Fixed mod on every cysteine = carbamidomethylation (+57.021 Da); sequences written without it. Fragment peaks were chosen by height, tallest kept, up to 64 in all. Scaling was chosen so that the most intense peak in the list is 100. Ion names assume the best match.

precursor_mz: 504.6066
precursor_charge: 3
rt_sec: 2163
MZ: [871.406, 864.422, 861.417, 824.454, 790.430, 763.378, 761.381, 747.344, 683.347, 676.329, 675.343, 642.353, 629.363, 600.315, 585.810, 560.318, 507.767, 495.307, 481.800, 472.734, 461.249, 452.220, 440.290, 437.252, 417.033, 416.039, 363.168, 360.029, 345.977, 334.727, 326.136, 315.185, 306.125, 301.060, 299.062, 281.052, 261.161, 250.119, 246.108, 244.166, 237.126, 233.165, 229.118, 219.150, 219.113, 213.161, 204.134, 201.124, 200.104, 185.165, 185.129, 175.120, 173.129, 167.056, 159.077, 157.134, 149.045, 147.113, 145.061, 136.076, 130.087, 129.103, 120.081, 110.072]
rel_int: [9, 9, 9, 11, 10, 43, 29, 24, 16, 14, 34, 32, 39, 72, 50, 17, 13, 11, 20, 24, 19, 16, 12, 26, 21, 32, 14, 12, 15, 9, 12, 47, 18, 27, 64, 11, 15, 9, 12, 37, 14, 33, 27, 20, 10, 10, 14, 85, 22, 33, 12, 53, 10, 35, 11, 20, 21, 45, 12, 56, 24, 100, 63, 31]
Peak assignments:
- 110.072: immonium H
- 129.103: y1-H2O
- 130.087: y1-NH3
- 147.113: y1
- 201.124: a2
- 229.118: b2
- 507.767: y9²⁺
- 585.810: y11²⁺
- 642.353: y12²⁺
- 683.347: b13²⁺
- 790.430: y7
Assignment: N(deam)LIGVSHSEAEVKK (fair)

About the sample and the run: The sample was prepared from Ectocarpus siliculosus. Experimental condition: strain: Ec32; material: histones from isolated nuclei; extract: acid-extracted histones, SDS-PAGE gel band, protease digest. Enzyme: trypsin. Recorded with HCD fragmentation (instrument: Q Exactive HF-X).